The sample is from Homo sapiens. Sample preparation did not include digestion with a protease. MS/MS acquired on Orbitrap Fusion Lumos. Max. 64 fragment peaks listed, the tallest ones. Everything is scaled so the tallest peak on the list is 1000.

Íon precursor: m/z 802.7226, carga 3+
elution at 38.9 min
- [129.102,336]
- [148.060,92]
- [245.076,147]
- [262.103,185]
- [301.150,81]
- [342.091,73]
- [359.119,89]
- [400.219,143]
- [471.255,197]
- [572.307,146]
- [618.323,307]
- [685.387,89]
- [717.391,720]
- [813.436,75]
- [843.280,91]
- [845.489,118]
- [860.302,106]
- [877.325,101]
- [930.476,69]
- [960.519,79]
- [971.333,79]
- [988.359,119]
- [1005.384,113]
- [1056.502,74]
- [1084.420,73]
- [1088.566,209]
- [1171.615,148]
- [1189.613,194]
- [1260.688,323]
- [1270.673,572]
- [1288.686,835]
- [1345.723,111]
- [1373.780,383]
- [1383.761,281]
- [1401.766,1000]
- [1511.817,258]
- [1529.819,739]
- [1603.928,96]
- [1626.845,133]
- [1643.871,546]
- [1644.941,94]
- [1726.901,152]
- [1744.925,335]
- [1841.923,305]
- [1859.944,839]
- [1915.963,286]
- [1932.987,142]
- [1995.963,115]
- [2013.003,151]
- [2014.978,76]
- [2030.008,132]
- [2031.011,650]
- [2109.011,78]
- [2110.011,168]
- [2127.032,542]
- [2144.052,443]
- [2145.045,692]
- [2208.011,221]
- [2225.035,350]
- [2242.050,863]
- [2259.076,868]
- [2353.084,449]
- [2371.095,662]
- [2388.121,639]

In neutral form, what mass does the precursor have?
Using (m/z − 1.00728) × 3, the mass is 2405.146 Da.

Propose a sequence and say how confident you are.
KGDVAFVKDQTVIQNTDGNNNE - 99%

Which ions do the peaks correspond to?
{"y1": 148.060, "y2-17": 245.076, "y2": 262.103, "b3": 301.150, "y3-17": 359.119, "b4": 400.219, "b5": 471.255, "b6": 618.323, "b7": 717.391, "b15-18^2": 813.436, "b8": 845.489, "y8-17": 860.302, "y8": 877.325, "b17^2": 930.476, "b9": 960.519, "y9-17": 988.359, "y9": 1005.384, "b10": 1088.566, "b11-18": 1171.615, "b11": 1189.613, "a12": 1260.688, "b12-18": 1270.673, "b12": 1288.686, "a13": 1373.780, "b13-18": 1383.761, "b13": 1401.766, "b14-18": 1511.817, "b14": 1529.819, "b15-17": 1626.845, "b15": 1643.871, "b16-18": 1726.901, "b16": 1744.925, "b17-18": 1841.923, "b17": 1859.944, "b19-18": 2013.003, "b19": 2031.011, "b20-18": 2127.032, "b20": 2145.045, "b21-17": 2242.050, "b21": 2259.076}

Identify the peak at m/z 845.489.
The peak at m/z 845.489 belongs to b8, i.e. the first 8 residues (KGDVAFVK), charge 1+.

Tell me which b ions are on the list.
b3, b4, b5, b6, b7, b8, b9, b10, b11, b12, b13, b14, b15, b16, b17, b19, b20 and b21.

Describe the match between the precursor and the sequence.
The calculated m/z equals 802.7226; accordingly, the error equals 0.0 ppm.